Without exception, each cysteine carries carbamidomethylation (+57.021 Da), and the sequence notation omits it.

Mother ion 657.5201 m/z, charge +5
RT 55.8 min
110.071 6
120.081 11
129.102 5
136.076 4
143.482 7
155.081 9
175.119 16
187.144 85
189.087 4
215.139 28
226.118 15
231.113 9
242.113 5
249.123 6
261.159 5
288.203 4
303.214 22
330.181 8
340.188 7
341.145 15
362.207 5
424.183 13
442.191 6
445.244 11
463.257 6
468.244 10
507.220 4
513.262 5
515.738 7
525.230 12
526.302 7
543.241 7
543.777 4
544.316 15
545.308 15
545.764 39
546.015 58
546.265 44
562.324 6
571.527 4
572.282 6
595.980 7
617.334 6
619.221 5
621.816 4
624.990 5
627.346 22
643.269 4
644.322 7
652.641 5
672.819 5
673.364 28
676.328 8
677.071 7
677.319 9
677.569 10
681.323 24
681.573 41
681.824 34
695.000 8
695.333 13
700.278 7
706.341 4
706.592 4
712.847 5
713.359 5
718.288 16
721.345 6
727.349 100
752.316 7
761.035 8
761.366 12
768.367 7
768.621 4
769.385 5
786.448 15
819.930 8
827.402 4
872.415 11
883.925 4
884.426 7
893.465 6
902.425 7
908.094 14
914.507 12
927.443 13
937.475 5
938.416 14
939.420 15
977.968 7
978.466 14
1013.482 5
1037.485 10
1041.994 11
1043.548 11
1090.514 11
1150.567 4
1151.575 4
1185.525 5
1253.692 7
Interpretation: unidentified
Observed mass: 3282.564 Da

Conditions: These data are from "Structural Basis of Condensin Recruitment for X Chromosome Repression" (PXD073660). Organism(s): Caenorhabditis elegans. Sample details: treatment: BS3 cross-linking; dose: 0.5 mM BS3; extract: in-gel trypsin digest of cross-linked bands. Protease: trypsin. The instrument was Orbitrap Ascend.